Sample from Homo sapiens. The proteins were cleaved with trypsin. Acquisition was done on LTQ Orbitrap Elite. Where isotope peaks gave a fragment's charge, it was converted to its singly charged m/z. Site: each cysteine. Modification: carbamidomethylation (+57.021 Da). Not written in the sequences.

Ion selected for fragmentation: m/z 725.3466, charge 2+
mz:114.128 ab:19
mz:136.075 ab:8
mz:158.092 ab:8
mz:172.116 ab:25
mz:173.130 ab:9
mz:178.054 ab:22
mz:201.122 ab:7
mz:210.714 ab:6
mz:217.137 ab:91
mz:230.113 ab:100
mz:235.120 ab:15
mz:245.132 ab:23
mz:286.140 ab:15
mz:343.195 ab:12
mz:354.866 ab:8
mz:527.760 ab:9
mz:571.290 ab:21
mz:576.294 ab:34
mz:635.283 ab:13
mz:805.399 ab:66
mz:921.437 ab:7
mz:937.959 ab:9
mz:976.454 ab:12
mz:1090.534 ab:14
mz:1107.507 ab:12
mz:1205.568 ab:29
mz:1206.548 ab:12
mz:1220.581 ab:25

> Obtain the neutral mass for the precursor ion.
1448.679 Da, from (m/z − 1.00728) × 2.

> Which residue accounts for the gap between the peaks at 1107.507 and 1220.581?
With a residue mass of 113.084, leucine or isoleucine (L/I) matches the gap of 113.074.

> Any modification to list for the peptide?
No, there is none to report.

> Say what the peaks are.
230.113 [y2 +PN]; 343.195 [y3 +L]; 571.290 [y5 +PM]; 805.399 [y7 +PH]; 1090.534 [y10 +GLD]; 1205.568 [y11 +D]; 245.132 [b2 +ML]; 976.454 [b9]; 1107.507 [b10 +M]; 1220.581 [b11 +L]; 217.137 [a2]; 235.120 [internal PH]; 286.140 [internal LDG]; 576.294 [internal PHPML]

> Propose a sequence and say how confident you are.
MLDGLDPHPMLPN [0.99]

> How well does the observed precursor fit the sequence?
That is an error of -0.4 ppm, since the calculated m/z is 725.3469.